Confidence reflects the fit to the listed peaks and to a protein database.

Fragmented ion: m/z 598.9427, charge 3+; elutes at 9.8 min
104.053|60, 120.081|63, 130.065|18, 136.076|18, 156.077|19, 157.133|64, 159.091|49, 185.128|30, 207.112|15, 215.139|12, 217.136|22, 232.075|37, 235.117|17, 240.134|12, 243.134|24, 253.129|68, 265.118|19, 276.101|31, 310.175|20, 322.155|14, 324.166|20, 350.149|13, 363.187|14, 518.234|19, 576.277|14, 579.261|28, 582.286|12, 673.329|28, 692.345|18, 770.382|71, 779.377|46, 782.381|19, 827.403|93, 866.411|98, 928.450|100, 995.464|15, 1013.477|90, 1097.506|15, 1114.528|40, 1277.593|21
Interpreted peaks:
  310.175 y2 +YK
  576.277 y4 +HE
  673.329 y5 +P
  770.382 y6 +P
  827.403 y7 +G
  928.450 y8 +T
  1114.528 y9 +W
  1277.593 y10 +Y
  276.101 b3 +SGM
  1097.506 y9-NH3
  215.139 internal IE-CO
  235.117 internal PH
  243.134 internal IE
  322.155 internal YW-CO
  350.149 internal YW
  104.053 immonium M
  136.076 immonium Y
  159.091 immonium W
ID: SGMIEYWTGPPHEYK
Chance of being right: 99%
Modifications: none | Explained intensity: 46% | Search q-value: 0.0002 | Observed mass: 1793.806 Da

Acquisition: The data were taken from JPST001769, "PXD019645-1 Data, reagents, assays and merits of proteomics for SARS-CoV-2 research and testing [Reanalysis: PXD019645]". The protease used was trypsin. Measured on Orbitrap Fusion Lumos.